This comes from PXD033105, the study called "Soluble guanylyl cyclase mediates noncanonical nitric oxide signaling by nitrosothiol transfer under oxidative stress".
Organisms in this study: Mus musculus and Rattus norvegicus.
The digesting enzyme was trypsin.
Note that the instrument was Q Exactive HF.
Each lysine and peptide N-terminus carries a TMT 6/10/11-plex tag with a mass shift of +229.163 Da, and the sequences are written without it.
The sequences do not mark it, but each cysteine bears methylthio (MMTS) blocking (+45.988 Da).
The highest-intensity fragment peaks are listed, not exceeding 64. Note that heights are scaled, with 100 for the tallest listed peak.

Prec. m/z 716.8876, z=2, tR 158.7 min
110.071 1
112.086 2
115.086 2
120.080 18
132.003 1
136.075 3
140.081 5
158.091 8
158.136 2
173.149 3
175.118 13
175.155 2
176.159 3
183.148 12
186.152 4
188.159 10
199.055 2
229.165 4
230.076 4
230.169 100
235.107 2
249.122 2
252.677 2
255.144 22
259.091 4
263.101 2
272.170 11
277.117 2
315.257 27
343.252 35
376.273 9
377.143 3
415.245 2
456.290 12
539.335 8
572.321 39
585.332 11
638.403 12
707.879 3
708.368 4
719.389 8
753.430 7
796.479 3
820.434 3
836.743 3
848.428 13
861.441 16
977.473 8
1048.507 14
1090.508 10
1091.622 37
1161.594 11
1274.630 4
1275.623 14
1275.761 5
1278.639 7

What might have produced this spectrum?
INDFEEAIPR - 90%

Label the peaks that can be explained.
112.086 → imm. R-17
120.080 → imm. F
158.091 → y1-17
175.118 → y1
230.076 → int ND
230.169 → whole tag
235.107 → int DF-28
249.122 → int FE-28
255.144 → y2-17
259.091 → int EE
263.101 → int DF
272.170 → y2
277.117 → int FE
315.257 → a1
343.252 → b1
377.143 → int NDF
456.290 → y4
572.321 → b3
585.332 → y5
707.879 → prec-18(2+)
708.368 → prec-17(2+)
719.389 → b4
820.434 → a5
848.428 → b5
861.441 → y7
977.473 → b6
1048.507 → b7
1090.508 → y9
1161.594 → b8

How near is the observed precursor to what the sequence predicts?
Taking 716.8853 as the calculated m/z, the error equals +3.2 ppm.